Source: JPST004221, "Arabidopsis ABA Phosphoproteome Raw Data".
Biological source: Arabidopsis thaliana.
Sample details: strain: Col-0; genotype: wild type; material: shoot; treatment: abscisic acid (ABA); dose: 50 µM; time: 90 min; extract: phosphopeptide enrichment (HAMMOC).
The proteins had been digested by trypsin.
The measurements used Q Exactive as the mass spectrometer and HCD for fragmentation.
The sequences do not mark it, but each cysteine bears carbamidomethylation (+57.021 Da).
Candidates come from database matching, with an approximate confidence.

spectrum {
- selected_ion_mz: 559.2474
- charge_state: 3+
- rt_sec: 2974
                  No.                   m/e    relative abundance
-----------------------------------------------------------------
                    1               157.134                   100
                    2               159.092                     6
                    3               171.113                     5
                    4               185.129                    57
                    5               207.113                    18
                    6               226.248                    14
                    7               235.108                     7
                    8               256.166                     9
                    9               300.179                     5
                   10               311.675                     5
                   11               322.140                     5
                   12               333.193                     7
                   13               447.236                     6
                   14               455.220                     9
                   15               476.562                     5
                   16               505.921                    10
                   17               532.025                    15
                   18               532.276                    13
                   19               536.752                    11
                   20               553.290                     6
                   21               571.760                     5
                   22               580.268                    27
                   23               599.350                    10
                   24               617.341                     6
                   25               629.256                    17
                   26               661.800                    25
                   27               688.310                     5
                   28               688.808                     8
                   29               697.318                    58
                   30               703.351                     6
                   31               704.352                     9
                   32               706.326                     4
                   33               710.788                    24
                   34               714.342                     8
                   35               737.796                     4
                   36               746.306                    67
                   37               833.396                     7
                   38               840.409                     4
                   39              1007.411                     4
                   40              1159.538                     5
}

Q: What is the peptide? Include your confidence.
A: ALAYSYS[Phospho]HQQNWK (confidence 99%)

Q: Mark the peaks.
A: 333.193 (y2) | 447.236 (y3) | 703.351 (y5) | 840.409 (y6) | 1007.411 (y7) | 629.256 (y9(2+)) | 710.788 (y10(2+)) | 746.306 (y11(2+)) | 185.129 (b2) | 256.166 (b3) | 455.220 (y7-H3PO4(2+)) | 536.752 (y8-H3PO4(2+)) | 1159.538 (y9-H3PO4) | 580.268 (y9-H3PO4(2+)) | 661.800 (y10-H3PO4(2+)) | 697.318 (y11-H3PO4(2+)) | 737.796 (y11-NH3(2+)) | 157.134 (a2) | 207.113 (int AY-CO) | 235.108 (int AY) | 322.140 (int AYS) | 159.092 (W immonium)

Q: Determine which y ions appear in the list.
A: y2, y3, y5, y6, y7, y9, y10 and y11.